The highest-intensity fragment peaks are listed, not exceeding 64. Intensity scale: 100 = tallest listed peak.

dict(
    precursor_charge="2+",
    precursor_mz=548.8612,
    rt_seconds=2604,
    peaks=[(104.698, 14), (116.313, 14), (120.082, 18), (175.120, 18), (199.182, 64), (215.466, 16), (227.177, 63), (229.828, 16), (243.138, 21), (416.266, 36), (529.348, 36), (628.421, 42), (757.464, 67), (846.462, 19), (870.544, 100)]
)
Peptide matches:
1. LLLEVLGAIR - high, 99%
Formula: C51H93N13O13
Source protein: NADH:flavin oxidoreductase (C3Y92_04600, A0A4P6HKY1)
Neutral mass: 1095.708 Da
Ion assignments:
175.120 y1 +R
416.266 y4 +GAI
529.348 y5 +L
628.421 y6 +V
757.464 y7 +E
870.544 y8 +L
227.177 b2 +LL
199.182 a2

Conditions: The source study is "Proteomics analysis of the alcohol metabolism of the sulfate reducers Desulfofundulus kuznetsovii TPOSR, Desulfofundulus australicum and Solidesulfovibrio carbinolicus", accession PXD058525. Recorded for this sample: material: cells; genotype: wild type; treatment: electron donor: methanol; dose: 20 mM; medium: sulfate basal medium with cobalt and vitamin B12; time: mid-exponential phase. Protease: trypsin. For these measurements the instrument was Orbitrap Exploris 480 and fragmentation was done by HCD.